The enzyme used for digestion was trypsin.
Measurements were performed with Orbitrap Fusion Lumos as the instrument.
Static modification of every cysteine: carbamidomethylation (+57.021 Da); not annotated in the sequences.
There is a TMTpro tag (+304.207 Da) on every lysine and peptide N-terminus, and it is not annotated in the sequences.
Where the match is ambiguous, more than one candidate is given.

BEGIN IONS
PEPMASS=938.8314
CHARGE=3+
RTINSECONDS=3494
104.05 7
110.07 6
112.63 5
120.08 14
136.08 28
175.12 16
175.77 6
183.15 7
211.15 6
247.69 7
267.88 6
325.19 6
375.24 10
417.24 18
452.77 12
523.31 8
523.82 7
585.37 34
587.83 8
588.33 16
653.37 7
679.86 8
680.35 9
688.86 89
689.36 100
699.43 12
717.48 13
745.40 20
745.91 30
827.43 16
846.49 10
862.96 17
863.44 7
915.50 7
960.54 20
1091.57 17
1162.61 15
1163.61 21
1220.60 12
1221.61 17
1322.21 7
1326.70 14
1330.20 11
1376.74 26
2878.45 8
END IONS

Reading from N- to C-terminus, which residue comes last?
R (arginine).

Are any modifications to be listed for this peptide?
No, there is none to report.

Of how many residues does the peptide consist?
It contains 21 residues.

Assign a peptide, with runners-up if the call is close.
{"RGWEVLESDLYAMNFNPIISR": "99%"}

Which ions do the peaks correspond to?
175.12 [y1], 375.24 [y3], 585.37 [y5], 699.43 [y6], 846.49 [y7], 960.54 [y8], 1091.57 [y9], 1162.61 [y10], 417.24 [b4 2+], 523.31 [b6 2+], 587.83 [b7 2+], 1376.74 [b9], 688.86 [b9 2+], 745.40 [b10 2+], 915.50 [b5-NH3], 679.86 [b9-H2O 2+], 680.35 [b9-NH3 2+], 183.15 [internal-PI-CO], 211.15 [internal-PI], 325.19 [internal-NPI], 104.05 [immonium M], 120.08 [immonium F], 136.08 [immonium Y], 689.36 [b9 2+ iso1], 745.91 [b10 2+ iso1], 1163.61 [y10 iso1]

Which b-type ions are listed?
b4, b6, b7, b9 and b10.

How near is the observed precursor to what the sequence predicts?
The m/z calculates to 938.8238, so the error is +8.1 ppm.